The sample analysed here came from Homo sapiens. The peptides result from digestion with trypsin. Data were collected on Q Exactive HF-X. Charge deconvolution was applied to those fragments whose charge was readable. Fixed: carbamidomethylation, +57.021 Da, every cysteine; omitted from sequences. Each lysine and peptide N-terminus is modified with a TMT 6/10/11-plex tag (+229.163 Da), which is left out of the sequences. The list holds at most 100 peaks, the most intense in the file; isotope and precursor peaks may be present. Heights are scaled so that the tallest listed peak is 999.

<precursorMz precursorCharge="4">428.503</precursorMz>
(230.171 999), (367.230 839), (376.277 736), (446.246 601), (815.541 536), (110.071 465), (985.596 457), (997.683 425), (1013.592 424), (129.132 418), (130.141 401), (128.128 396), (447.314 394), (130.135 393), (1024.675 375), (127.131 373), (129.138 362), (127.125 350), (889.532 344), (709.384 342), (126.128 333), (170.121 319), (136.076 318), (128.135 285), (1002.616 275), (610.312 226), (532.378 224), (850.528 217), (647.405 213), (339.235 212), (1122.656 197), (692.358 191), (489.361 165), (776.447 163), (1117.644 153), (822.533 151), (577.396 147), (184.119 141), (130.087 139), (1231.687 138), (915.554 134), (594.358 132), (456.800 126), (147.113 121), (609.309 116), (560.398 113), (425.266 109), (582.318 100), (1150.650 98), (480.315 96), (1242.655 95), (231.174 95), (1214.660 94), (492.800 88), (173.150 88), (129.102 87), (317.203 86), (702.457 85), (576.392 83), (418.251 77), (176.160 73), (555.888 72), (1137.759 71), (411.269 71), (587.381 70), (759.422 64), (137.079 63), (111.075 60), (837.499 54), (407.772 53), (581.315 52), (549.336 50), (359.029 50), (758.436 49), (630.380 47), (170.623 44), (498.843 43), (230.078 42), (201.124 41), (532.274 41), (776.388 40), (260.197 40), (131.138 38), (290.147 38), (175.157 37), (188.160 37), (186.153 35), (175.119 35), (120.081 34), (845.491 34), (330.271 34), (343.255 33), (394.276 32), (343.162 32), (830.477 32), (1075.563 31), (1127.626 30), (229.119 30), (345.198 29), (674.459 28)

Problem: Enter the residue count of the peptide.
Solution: Number of residues: 10.

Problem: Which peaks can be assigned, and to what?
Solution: {"110.071": "immonium H", "111.075": "immonium H 13C", "126.128": "reporter ion", "127.125": "reporter ion", "127.131": "reporter ion", "128.128": "reporter ion", "128.135": "reporter ion", "129.132": "reporter ion", "129.138": "reporter ion", "130.135": "reporter ion", "130.141": "reporter ion", "131.138": "reporter ion", "184.119": "b1++", "230.171": "tag ion", "231.174": "tag ion 13C", "339.235": "a1", "343.162": "internal LND", "367.230": "b1", "376.277": "y1", "480.315": "b2", "532.378": "y2", "581.315": "b8-H2O++", "594.358": "b3", "630.380": "y3-NH3", "647.405": "y3", "692.358": "b4-NH3", "709.384": "b4", "758.436": "y4-H2O", "759.422": "y4-NH3", "776.447": "y4", "889.532": "y5", "985.596": "y6-NH3", "1002.616": "y6", "1117.644": "y7", "1214.660": "y8-NH3", "1231.687": "y8"}

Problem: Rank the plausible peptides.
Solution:
1. HLNDLLEDRK: 99%

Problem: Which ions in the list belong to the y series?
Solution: y1, y2, y3, y4, y5, y6, y7 and y8.

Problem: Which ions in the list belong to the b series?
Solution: b1, b2, b3 and b4.

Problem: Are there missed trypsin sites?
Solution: 1, located after R9.